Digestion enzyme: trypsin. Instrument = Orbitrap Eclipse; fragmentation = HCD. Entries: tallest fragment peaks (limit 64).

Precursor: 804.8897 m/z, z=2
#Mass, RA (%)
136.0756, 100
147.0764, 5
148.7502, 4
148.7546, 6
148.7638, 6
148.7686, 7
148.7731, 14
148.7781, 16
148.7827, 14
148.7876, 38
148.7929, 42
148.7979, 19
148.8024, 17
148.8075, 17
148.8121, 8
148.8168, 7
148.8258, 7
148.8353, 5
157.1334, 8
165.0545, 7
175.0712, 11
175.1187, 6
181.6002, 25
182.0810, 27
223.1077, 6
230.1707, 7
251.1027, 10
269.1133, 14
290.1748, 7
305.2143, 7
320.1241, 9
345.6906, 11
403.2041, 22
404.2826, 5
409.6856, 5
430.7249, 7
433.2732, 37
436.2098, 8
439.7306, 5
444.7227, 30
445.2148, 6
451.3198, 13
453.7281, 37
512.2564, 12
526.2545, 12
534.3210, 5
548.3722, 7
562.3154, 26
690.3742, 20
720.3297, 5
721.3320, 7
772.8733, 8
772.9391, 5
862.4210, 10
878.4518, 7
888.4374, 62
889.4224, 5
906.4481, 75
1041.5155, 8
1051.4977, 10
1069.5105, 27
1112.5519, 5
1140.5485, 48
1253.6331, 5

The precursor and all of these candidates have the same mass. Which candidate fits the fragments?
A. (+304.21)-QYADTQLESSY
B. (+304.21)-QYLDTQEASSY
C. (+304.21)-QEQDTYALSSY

Option C: (+304.21)-QEQDTYALSSY.

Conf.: very high, 99%
Assignments: 136.0756 is Imm-Y, 147.0764 is internal SS-CO, 175.0712 is internal SS, 182.0810 is y1, 251.1027 is y2-H2O, 269.1133 is y2, 305.2143 is intact tag, 433.2732 is b1, 534.3210 is a2, 562.3154 is b2, 690.3742 is b3, 878.4518 is a5, 888.4374 is b5-H2O, 889.4224 is b5-NH3, 906.4481 is b5, 1041.5155 is a6, 1051.4977 is b6-H2O, 1069.5105 is b6, 1112.5519 is a7, 1140.5485 is b7, 1253.6331 is b8